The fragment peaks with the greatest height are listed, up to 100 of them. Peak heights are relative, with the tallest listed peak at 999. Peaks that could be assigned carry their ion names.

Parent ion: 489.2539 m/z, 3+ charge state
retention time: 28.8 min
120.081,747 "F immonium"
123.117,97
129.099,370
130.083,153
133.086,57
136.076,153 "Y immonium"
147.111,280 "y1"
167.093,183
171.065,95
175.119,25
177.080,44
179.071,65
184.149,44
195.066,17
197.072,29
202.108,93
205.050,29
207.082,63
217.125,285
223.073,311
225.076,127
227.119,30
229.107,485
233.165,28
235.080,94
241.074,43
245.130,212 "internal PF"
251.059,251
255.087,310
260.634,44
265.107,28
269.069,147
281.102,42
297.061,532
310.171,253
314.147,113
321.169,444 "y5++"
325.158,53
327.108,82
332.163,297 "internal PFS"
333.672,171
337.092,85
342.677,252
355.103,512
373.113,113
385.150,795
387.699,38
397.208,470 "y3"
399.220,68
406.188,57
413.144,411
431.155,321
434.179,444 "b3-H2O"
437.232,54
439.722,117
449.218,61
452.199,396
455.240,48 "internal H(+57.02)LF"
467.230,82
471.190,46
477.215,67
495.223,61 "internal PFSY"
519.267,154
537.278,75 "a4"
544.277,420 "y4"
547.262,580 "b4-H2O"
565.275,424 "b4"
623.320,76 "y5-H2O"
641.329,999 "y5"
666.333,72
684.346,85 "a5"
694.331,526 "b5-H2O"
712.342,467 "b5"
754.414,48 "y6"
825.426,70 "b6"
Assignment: EQH(+57.02)LFLPFSYK (about even, 45%); (+57.02)-EQHLFLPFSYK (less likely, 20%); E(+57.02)QHLFLPFSYK (less likely, 10%)
These differ only in where the modification sits.
Observed mass: 1464.740 Da

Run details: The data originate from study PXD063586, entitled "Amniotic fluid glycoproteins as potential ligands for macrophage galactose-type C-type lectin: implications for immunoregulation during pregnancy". Sample: Homo sapiens. The sample: material: amniotic fluid. Protease for the digest: trypsin. Spectrometer: Orbitrap Exploris 480.